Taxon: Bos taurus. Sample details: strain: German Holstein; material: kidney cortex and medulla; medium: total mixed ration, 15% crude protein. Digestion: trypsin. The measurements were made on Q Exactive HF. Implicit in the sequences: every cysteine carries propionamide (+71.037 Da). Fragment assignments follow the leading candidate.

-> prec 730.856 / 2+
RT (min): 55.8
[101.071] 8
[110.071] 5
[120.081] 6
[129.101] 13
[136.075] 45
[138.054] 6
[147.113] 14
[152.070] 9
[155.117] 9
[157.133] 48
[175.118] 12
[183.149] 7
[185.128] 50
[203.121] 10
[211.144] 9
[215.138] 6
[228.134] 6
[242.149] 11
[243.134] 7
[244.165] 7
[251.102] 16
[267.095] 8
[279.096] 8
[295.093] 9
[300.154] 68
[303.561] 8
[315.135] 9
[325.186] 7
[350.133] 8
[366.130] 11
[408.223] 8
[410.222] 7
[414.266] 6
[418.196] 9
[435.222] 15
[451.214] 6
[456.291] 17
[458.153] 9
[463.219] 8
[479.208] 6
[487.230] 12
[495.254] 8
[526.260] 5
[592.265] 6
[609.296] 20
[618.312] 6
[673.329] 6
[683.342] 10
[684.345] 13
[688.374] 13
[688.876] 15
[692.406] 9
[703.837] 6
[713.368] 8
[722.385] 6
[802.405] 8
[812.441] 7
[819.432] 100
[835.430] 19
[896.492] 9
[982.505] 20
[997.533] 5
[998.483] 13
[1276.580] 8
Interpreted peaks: no assignments
Interpretation: none found
Observed mass: 1459.697 Da